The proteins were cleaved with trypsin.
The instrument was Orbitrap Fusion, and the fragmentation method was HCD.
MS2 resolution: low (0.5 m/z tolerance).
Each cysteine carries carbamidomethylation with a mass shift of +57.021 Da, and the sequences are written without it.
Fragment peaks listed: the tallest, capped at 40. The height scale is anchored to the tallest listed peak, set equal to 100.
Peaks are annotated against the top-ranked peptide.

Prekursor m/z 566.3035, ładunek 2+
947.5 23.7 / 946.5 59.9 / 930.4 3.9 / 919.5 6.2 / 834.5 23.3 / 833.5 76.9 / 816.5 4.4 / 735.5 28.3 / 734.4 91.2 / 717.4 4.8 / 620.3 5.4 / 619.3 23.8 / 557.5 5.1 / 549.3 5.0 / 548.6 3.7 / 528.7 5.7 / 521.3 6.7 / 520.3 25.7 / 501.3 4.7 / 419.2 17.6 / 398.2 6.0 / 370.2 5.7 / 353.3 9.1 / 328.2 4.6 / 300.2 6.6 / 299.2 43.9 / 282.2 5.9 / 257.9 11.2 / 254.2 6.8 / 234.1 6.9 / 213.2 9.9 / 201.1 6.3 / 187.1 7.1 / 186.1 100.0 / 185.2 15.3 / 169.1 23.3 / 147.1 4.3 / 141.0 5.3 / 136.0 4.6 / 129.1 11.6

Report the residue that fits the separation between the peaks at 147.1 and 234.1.
For a gap of 87.0, the match is serine (S), with residue mass 87.0.

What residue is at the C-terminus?
Lysine (K)

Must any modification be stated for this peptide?
Modifications to report: none.

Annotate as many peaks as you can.
mz,ion
147.1,y1 +K
234.1,y2 +S
419.2,y4 +GQ
520.3,y5 +T
619.3,y6 +V
734.4,y7 +D
833.5,y8 +V
946.5,y9 +L
186.1,b2 +GQ
299.2,b3 +L
398.2,b4 +V
129.1,y1-H2O
717.4,y7-NH3
816.5,y8-NH3
169.1,b2-NH3
282.2,b3-NH3
370.2,a4
557.5,parent-H2O++
521.3,y5 M+1
620.3,y6 M+1
735.5,y7 M+1
834.5,y8 M+1
947.5,y9 M+1

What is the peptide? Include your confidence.
GQLVDVTGQSK [firm]